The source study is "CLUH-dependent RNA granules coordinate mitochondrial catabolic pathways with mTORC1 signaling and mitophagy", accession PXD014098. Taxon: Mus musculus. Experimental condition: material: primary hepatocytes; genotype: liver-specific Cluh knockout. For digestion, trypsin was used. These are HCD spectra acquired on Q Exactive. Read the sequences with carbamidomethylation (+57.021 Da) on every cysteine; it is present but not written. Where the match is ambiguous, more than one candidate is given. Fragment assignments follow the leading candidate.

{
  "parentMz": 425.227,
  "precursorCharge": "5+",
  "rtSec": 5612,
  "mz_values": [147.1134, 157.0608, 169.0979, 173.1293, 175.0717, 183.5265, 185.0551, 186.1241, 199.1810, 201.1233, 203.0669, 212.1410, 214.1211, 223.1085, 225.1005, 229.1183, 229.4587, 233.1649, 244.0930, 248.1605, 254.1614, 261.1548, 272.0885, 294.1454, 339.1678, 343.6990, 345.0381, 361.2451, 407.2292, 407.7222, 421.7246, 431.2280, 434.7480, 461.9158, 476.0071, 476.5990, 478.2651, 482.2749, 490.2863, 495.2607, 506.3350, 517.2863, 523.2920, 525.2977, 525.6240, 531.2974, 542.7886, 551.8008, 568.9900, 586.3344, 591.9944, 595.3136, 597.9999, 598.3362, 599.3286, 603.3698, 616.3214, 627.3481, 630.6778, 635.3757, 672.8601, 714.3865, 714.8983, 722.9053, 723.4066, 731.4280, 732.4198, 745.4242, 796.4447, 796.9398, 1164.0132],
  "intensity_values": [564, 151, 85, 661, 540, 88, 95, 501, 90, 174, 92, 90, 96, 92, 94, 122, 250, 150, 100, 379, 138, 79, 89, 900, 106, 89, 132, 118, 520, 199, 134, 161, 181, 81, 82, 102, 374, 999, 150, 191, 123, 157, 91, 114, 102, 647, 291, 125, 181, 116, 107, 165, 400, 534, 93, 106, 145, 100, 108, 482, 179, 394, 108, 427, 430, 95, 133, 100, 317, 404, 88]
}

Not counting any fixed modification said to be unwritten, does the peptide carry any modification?
None to report.

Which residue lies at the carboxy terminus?
Lysine [K].

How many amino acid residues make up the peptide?
The peptide has 19 residues.

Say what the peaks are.
147.1134 [y1] | 248.1605 [y2] | 361.2451 [y3] | 490.2863 [y4] | 603.3698 [y5] | 731.4280 [y6] | 434.7480 [y7²⁺] | 478.2651 [y8²⁺] | 722.9053 [y12²⁺] | 482.2749 [y12³⁺] | 796.4447 [y13²⁺] | 531.2974 [y13³⁺] | 568.9900 [y14³⁺] | 597.9999 [y15³⁺] | 244.0930 [b3] | 714.3865 [y12-NH3²⁺] | 598.3362 [y15³⁺ iso1] | 723.4066 [y12²⁺ iso1] | 796.9398 [y13²⁺ iso1]

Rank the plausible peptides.
GADSSIFPRVHSHQIELTK
Confidence in the match: almost certain, 99%

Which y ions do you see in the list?
y1, y2, y3, y4, y5, y6, y7, y8, y12, y13, y14 and y15.

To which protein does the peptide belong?
Phospholipid-transporting ATPase 11C (Atp11c, Q9QZW0), residues 564 to 582.

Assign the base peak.
At m/z 482.2749 the ion is y12³⁺, which denotes the last 12 residues (PRVHSHQIELTK), charge 3+.

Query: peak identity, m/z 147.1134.
m/z 147.1134 is assigned as y1, that is, the last residue (K), charge 1+.